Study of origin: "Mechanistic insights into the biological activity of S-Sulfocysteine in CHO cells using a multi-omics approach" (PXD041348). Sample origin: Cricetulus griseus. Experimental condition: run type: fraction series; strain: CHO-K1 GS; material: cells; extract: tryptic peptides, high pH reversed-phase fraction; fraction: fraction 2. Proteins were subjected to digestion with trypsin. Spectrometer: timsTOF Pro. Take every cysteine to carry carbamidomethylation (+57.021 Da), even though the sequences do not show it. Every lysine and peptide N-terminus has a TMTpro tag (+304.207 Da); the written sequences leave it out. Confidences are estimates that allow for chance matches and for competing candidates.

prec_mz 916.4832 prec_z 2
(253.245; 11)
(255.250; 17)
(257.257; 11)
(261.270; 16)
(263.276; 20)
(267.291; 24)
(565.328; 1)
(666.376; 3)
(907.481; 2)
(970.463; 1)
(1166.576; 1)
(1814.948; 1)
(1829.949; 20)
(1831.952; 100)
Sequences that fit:
#1 PYTPVSSDDDK (85%)
Formula: C68[13C]14H128N14[15N]4O28 | Theoretical neutral mass: 1830.9497 Da | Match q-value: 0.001 | Order not fixed by the main ion series: P1-Y2, P4-V5, S6-K11
Annotated peaks: 565.328 [b2]; 666.376 [b3]; 907.481 [prec-H2O++]; 970.463 [y6]; 1166.576 [y8]; 1831.952 [prec]